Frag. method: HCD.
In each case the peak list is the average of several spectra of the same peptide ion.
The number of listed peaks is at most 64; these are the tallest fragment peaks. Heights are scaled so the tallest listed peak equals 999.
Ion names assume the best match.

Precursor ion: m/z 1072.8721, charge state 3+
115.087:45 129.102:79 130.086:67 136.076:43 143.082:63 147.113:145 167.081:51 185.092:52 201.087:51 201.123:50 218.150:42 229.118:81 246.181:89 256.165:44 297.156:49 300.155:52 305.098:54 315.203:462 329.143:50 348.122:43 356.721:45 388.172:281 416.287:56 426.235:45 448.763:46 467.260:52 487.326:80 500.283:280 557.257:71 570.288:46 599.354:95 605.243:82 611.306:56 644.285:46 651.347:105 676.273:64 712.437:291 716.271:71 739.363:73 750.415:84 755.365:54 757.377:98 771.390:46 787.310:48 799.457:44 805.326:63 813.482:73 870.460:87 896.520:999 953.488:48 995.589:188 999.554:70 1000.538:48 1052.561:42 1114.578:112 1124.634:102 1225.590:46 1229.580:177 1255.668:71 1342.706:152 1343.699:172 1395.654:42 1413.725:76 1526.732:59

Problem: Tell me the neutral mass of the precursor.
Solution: Multiplying (m/z − 1.00728) by 3 gives a neutral mass of 3215.594 Da.

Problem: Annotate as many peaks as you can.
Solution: y1 at 147.113 | y2 at 218.150 | y3 at 315.203 | y5 at 500.283 | y6 at 599.354 | y7 at 712.437 | y7++ at 356.721 | y8 at 813.482 | y10 at 999.554 | y11 at 1114.578 | y13 at 1343.699 | b1 at 143.082 | b2 at 256.165 | b5 at 570.288 | b11 at 1229.580 | b14 at 1526.732 | y1-H2O at 129.102 | y1-NH3 at 130.086 | y2-NH3 at 201.123 | y4-NH3 at 426.235 | b13-H2O at 1395.654 | b14-NH3++ at 755.365 | a1 at 115.087 | int(QPA) at 297.156 | int(TTP) at 300.155 | Y immonium at 136.076

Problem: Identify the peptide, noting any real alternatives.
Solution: (carb)-VLENAEGDRTTPSIIAYTQDGETLVGQPAK (prob. 0.99)

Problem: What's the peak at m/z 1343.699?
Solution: What appears at m/z 1343.699 is y13, namely the last 13 residues (TQDGETLVGQPAK), charge 1+.

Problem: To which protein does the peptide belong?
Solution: Chaperone protein DnaK (dnaK, P0A6Y8), residues 26 to 55.

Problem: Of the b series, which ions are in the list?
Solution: b1, b2, b5, b11 and b14.